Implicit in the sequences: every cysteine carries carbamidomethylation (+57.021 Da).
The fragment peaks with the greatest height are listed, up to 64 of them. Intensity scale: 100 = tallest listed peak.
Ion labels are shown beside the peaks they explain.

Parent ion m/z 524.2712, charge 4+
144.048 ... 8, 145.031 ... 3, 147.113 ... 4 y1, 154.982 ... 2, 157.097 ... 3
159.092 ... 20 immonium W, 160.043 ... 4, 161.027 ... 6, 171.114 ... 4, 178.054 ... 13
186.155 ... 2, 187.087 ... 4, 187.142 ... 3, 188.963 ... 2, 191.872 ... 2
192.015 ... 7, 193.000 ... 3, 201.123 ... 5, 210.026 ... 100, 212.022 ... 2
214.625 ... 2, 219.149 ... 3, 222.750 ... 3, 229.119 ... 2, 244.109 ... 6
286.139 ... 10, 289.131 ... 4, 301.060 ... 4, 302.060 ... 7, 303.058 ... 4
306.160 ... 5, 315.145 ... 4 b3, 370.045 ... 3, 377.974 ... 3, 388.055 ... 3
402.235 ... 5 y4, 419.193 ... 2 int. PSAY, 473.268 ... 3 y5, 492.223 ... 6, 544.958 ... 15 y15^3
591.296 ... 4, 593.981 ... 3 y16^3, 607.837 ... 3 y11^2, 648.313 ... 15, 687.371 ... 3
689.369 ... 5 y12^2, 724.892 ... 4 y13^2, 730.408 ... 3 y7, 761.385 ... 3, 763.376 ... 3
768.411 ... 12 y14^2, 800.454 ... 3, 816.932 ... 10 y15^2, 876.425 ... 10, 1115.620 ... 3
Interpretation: AGWFPSAYVEKQEKAPASK
Confidence: 99%
Next best: none
Molecular formula: C97H144N24O28
Intensity explained: 25%
Cleavages seen: 10 of 18
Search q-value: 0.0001

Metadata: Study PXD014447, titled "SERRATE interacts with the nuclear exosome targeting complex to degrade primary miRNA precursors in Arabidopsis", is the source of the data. Derived from Arabidopsis thaliana. enzyme=trypsin. Analysis was carried out on Q Exactive.